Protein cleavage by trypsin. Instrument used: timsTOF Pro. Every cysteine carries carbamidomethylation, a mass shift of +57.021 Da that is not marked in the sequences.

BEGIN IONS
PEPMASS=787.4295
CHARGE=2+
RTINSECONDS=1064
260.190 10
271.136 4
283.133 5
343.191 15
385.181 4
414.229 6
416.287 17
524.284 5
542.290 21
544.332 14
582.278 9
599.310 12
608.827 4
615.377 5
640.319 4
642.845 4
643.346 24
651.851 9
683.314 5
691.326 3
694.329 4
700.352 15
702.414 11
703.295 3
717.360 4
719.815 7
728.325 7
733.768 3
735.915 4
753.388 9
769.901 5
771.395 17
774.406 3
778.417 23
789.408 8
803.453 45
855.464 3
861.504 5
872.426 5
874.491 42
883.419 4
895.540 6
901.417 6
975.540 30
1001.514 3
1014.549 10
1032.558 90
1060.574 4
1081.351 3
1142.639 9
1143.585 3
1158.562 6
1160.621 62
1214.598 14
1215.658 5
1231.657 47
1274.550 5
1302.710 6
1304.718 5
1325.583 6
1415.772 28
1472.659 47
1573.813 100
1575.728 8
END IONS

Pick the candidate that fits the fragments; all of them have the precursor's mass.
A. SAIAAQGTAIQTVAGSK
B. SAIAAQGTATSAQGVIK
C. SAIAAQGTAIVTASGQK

Select B (SAIAAQGTATSAQGVIK).

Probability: 0.99
Ions assigned: 260.190 y2 | 271.136 int. AAQ | 343.191 b4 | 414.229 b5 | 416.287 y4 | 524.284 b6-H2O | 542.290 b6 | 544.332 y5 | 582.278 b7-NH3 | 599.310 b7 | 615.377 y6 | 642.845 y14-H2O++ | 643.346 y14-NH3++ | 651.851 y14++ | 700.352 b8 | 702.414 y7 | 753.388 b9-H2O | 771.395 b9 | 778.417 precursor-H2O++ | 803.453 y8 | 872.426 b10 | 874.491 y9 | 975.540 y10 | 1014.549 y11-H2O | 1032.558 y11 | 1143.585 y12-NH3 | 1158.562 b13 | 1160.621 y12 | 1231.657 y13 | 1302.710 y14 | 1415.772 y15